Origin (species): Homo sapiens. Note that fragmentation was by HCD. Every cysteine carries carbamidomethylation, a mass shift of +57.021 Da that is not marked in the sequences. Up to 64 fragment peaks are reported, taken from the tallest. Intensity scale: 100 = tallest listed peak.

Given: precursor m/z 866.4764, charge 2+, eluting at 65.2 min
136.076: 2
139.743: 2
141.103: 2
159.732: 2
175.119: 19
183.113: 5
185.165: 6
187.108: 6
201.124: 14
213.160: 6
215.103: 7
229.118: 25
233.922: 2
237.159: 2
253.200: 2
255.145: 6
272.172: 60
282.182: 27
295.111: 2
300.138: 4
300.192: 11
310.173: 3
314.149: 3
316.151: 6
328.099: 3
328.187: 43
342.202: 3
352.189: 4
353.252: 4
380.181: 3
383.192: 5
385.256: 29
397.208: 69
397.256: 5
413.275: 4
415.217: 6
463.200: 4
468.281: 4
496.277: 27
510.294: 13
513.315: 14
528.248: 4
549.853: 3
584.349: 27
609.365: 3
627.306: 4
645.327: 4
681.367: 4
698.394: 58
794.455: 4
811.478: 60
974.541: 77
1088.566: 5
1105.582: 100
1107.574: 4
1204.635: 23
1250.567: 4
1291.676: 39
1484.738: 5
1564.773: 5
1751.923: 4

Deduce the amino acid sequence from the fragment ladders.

Precursor: m/z 866.4764; charge: 2+; neutral mass: 1730.938 Da.

In the y series, reading runs from the C-terminus and begins at water plus a proton (19.018):
y1 175.119: +156.101 = R
y2 272.172: +97.053 = P
y3 385.256: +113.084 = L/I
y4 513.315: +128.059 = Q
y5 584.349: +71.034 = A
y6 698.394: +114.045 = N
y7 811.478: +113.084 = L/I
y8 974.541: +163.063 = Y
y9 1105.582: +131.041 = M
y 1291.676: +186.094 = perhaps W, or S + V (order unknown)
Intact peptide (MH+) less the final y ion: 440.27 = a gap of unknown composition

b series from the N-terminal end, starting value H+ (1.007):
b2 229.118: +228.111 = perhaps D + L/I, or E + V, or M + P (order unknown)
b3 328.187: +99.069 = V

The complement of y 1291.676 lies 113.09 from b 328.187: L/I

The steps fix (228.111 Da)VL(186.094 Da)MYLNAQLPR, where a mass stands for residues that they leave open. Read L as L or I.

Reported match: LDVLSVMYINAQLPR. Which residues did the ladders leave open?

LD accounts for the 228.111 gap (calc. 228.111).
SV accounts for the 186.094 gap (calc. 186.100).
Total: 1730.939 Da calculated, 1730.938 Da from the precursor.

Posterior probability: 99%
Ion assignments: {"y(1)": 175.119, "y(2)": 272.172, "y(3)": 385.256, "y(4)": 513.315, "y(5)": 584.349, "y(6)": 698.394, "y(7)": 811.478, "y(8)": 974.541, "y(9)": 1105.582, "y(11)": 1291.676, "b(2)": 229.118, "b(3)": 328.187, "y(2)-NH3": 255.145, "y(6)-NH3": 681.367, "y(7)-NH3": 794.455, "b(3)-H2O": 310.173, "b(5)-H2O": 510.294, "b(6)-H2O": 609.365, "a(2)": 201.124, "a(3)": 300.192, "VL-CO internal": 185.165, "SV internal": 187.108, "VL internal": 213.160, "DV internal": 215.103, "MY internal": 295.111, "DVLS internal": 415.217, "imm(Y)": 136.076}